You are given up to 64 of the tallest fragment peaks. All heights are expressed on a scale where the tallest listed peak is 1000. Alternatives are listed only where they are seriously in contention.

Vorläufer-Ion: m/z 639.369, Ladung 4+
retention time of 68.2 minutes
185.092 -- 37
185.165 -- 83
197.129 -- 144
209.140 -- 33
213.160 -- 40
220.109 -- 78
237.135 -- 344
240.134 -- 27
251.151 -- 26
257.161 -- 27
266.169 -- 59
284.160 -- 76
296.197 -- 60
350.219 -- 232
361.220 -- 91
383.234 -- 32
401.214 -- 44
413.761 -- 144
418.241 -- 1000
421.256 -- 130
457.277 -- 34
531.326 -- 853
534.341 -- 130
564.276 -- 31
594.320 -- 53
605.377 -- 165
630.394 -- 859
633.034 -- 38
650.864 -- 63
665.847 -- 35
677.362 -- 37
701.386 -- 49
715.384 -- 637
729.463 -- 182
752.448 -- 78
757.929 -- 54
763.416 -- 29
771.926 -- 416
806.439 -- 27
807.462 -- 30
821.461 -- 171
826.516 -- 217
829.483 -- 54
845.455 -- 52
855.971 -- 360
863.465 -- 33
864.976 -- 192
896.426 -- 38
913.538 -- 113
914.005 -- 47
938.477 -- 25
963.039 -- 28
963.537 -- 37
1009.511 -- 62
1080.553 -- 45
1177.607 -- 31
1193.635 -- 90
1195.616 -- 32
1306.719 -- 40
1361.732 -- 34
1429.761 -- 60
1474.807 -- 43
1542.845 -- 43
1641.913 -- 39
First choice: VHLALAFNPSHLEIVSPVVIGSVR
Est. probability: 99%
Modifications: none; Theoretical neutral mass: 2553.4431 Da; Backbone bonds with an ion: 18 of 23; Protein's organism: Photorhabdus laumondii; Order not fixed by the main ion series: V1-H2, N8-P9, S10-H11, S22-R24
Annotation:
| m/z | ion |
|---|---|
| 418.241 | y4 |
| 630.394 | y6 |
| 531.326 | y5 |
| 715.384 | b13^2 |
| 771.926 | b14^2 |
| 855.971 | b16-H2O^2 |
| 237.135 | b2 |
| 350.219 | b3 |
| 826.516 | y8 |
| 864.976 | b16^2 |
| 729.463 | y7 |
| 821.461 | b15^2 |
| 605.377 | b6 |
| 197.129 | int(PV) |
| 413.761 | y8^2 |
| 421.256 | b4 |
| 534.341 | b5 |
| 361.220 | y3 |
| 185.165 | int(IV-CO) |
| 752.448 | b7 |
| 284.160 | int(VSP) |
| 650.864 | b12^2 |
| 296.197 | int(PVV) |
| 1429.761 | b13 |
| 266.169 | y5^2 |
| 594.320 | b11^2 |
| 401.214 | y4-NH3 |
| 1542.845 | b14 |
| 213.160 | int(IV) |
| 1641.913 | b15 |
| 963.537 | b9 |
| 185.092 | int(PS) |
| 677.362 | int(PSHLEI) |
| 457.277 | y9^2 |
| 209.140 | a2 |
| 383.234 | int(VSPV) |
| 564.276 | int(PSHLE) |
| 763.416 | b14-NH3^2 |
| 963.039 | b18^2 |
| 257.161 | y2-NH3 |
| 251.151 | int(HL) |

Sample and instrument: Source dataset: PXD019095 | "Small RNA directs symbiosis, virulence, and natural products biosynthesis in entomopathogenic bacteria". The sample derives from Photorhabdus laumondii. Proteolysis: trypsin. Instrument = Q Exactive.